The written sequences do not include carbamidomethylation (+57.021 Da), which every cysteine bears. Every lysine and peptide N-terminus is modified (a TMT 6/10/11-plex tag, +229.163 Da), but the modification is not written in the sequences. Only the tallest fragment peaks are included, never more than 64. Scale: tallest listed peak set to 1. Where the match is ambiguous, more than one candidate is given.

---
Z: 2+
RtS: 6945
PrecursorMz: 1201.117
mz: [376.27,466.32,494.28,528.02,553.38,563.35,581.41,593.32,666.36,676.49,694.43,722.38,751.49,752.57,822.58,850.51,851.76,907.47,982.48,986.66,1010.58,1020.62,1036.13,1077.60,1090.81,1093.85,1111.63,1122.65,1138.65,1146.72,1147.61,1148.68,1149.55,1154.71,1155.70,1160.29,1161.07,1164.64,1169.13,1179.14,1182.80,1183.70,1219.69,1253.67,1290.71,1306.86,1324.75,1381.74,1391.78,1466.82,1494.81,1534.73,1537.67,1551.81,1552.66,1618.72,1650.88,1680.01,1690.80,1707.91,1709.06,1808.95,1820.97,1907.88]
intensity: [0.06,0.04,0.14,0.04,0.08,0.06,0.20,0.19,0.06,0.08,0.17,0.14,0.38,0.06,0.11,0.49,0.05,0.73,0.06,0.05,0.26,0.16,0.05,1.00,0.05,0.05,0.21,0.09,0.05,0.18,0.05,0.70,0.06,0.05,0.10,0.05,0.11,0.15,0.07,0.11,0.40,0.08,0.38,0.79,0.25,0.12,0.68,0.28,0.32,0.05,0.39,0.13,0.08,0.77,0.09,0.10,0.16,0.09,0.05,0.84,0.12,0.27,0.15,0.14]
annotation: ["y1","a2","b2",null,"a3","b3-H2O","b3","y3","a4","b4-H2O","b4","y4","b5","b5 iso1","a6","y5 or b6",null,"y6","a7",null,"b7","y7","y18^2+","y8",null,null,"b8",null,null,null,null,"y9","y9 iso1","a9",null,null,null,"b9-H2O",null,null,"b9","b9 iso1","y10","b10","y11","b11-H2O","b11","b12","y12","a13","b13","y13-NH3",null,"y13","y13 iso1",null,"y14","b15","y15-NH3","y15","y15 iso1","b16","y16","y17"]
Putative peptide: TYSIGVCTAAAGLGQEGCK, probability 99%
Molecular formula: C96[13C]8H171N25[15N]2O33S2
Matched intensity: 91%
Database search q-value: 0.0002
Protein: Cation-independent mannose-6-phosphate receptor (Igf2r, Q07113)
Organism: Mus musculus
Neutral mass: 2400.219 Da
Residues whose order the peaks leave open: G14-Q15, G17-C18

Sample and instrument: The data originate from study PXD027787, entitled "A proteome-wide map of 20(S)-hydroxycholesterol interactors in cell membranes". Taxonomy: Mus musculus. Recorded for this sample: strain: NIH3T3; material: cell lysate; extract: biotinylated 20(S)-hydroxycholesterol probe pulldown; method: TMT6plex labelling, real-time search. Digestion protease: trypsin. Ions fragmented via CID. Fragments were measured at unit resolution, so match them within 0.5 m/z.